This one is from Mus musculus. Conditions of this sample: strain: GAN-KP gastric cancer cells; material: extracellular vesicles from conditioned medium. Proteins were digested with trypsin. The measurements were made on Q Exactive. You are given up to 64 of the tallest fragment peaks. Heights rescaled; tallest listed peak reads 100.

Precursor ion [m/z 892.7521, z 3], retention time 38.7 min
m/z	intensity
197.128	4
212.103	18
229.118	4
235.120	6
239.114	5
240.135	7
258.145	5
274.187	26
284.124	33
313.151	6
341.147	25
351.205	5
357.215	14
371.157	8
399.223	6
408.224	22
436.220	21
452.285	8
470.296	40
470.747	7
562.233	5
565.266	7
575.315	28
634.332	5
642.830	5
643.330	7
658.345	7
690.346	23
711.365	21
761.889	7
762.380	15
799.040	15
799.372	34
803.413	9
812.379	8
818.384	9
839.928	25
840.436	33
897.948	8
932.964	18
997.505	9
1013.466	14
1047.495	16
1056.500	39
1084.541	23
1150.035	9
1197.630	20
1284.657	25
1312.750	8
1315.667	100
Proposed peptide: (-17.03)-QIGPGESC(+57.02)ADGVTHSISGHIDATEVR
Posterior probability: 99%
Modified residues: cyclisation to pyroglutamate on the N-terminus and carbamidomethylation on C8
Molecular formula: C110H174N34O42S
Precursor mass error: +3.7 ppm
Explained intensity: 66%
Bonds covered: 16 of 25
From protein: CUB domain-containing protein 1 (Cdcp1, Q5U462)
Residues: 148-173
Species: Mus musculus
Measured neutral mass: 2675.234 Da
Peak assignments: 197.13 is a2 | 212.10 is int(GPG) | 239.11 is int(TH) | 240.14 is int(GVT-H2O) | 258.15 is int(GVT) | 274.19 is y2 | 284.12 is int(PGE) | 341.15 is int(GPGE) | 371.16 is int(PGES) | 408.22 is a5 | 436.22 is b5 | 470.75 is y8 2+ | 565.27 is b6 | 575.32 is y5 | 642.83 is y12 2+ | 643.33 is y12 2+ isotope | 690.35 is y6 | 711.37 is y13 2+ | 761.89 is y14 2+ | 799.04 is y23 3+ | 799.37 is y23 3+ isotope | 803.41 is y7 | 839.93 is y16 2+ | 840.44 is y16 2+ isotope | 932.96 is y18 2+ | 997.51 is y9 | 1047.50 is y20-H2O 2+ | 1056.50 is y20 2+ | 1084.54 is y10 | 1197.63 is y11 | 1284.66 is y12
Looks chimeric with: VEKIPGGIIEDSC(+57.02)VLR, charge 2, m/z 892.99; its peaks: 229.12 is b2 | 357.22 is b3 | 470.30 is b4 | 634.33 is y5 | 1315.67 is y12